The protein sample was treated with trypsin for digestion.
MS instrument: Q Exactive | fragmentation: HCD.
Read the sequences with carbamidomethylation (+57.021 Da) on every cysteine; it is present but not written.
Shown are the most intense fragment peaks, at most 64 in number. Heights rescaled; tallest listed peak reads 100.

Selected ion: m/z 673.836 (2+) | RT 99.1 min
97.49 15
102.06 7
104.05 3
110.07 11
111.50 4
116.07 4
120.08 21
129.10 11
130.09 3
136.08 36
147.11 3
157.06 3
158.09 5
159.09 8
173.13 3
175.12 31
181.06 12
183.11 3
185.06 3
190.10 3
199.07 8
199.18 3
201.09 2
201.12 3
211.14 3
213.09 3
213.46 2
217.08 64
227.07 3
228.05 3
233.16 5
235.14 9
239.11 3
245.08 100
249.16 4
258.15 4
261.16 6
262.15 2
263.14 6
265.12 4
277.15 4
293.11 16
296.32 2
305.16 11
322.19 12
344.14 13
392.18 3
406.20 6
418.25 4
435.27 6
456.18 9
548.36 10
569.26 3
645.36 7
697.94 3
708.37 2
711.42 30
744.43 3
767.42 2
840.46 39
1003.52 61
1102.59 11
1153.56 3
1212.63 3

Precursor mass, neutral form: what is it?
The calculation (m/z − 1.00728) × 2 returns 1345.657 Da.

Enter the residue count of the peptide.
10 residues.

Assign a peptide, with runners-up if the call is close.
#1 DEVYEYIIFR | 0.99

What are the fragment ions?
175.12 y1, 322.19 y2, 435.27 y3, 548.36 y4, 711.42 y5, 840.46 y6, 1003.52 y7, 1102.59 y8, 245.08 b2, 344.14 b3, 158.09 y1-NH3, 305.16 y2-NH3, 418.25 y3-NH3, 227.07 b2-H2O, 217.08 a2, 233.16 int IF-CO, 235.14 int VY-CO, 249.16 int YI-CO, 261.16 int IF, 263.14 int VY, 265.12 int YE-CO, 277.15 int YI, 293.11 int YE, 392.18 int EVY, 406.20 int EYI, 456.18 int YEY, 569.26 int YEYI, 102.06 immonium E, 120.08 immonium F, 136.08 immonium Y

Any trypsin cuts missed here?
No.

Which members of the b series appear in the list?
b2 and b3.

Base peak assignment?
m/z 245.08 is identified as b2, representing the first 2 residues (DE), charge 1+.